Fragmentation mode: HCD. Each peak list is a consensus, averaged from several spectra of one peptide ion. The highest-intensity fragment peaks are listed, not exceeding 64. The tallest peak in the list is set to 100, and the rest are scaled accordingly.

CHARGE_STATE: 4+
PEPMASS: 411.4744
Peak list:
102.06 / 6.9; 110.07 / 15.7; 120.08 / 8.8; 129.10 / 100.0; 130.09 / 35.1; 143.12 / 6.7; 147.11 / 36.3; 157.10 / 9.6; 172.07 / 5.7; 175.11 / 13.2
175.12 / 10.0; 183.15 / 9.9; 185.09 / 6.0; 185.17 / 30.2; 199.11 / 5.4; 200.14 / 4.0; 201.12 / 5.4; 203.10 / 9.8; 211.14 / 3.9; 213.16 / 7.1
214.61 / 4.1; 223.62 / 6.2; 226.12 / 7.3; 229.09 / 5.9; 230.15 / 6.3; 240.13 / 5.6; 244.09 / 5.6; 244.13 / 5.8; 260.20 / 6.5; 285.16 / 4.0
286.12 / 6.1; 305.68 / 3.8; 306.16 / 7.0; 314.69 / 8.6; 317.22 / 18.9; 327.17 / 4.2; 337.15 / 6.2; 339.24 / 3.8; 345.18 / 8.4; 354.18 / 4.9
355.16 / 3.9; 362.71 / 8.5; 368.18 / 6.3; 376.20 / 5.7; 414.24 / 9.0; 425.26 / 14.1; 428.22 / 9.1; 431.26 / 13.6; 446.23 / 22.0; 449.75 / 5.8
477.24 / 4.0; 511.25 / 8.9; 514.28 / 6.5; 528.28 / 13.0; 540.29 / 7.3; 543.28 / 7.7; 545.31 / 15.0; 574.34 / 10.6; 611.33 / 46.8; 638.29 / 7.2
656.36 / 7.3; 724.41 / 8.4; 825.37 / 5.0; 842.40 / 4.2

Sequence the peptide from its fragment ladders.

The precursor, m/z 411.4744 with charge state 4+, has neutral mass 1641.868 Da.

Beginning at water plus a proton (19.018), read the y ions from the C-terminus:
y1 147.11: +128.09 = K
y2 260.20: +113.09 = L/I
y3 317.22: +57.02 = G
y4 431.26: +114.04 = N
y5 545.31: +114.05 = N
What remains between the final y ion and the whole peptide (MH+)? 1097.57 = residues left unassigned

b series, N-terminal residue first, counted from a proton (1.007):
b2 203.10: +202.09 = a gap that may be A + M, or C + V, or T + T (this step gives no order)
b4 446.23: +243.13 = a gap that may be D + K, or R + S (this step gives no order)
b5 543.28: +97.05 = P
b6 656.36: +113.08 = L/I

The complement of y 545.31 lies 442.21 from b 656.36: residues left unassigned

Together the steps give <gap 202.09><gap 243.13>PL<gap 442.21>NNGLK, with each open stretch written as its mass. L stands for leucine or isoleucine, which have the same mass.

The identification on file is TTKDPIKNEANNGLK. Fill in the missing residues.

TT accounts for the 202.09 gap (calc. 202.095).
KD accounts for the 243.13 gap (calc. 243.122).
KNEA accounts for the 442.21 gap (calc. 442.218).
The peptide's calculated mass is 1641.869 Da.

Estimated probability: 99%
Peak labels: 102.06 is imm. E, 129.10 is y1-H2O, 130.09 is y1-NH3, 147.11 is y1, 157.10 is b3-H2O 2+, 175.11 is a2, 185.09 is b2-H2O, 203.10 is b2, 214.61 is b4-H2O 2+, 223.62 is b4 2+, 260.20 is y2, 285.16 is NGL internal, 286.12 is NNG internal, 317.22 is y3, 327.17 is TKD-H2O internal, 339.24 is PIK internal, 345.18 is TKD internal, 414.24 is y4-NH3, 428.22 is b4-H2O, 431.26 is y4, 446.23 is b4, 449.75 is b8 2+, 514.28 is b9 2+, 528.28 is y5-NH3, 543.28 is b5, 545.31 is y5, 656.36 is b6, 842.40 is y8-NH3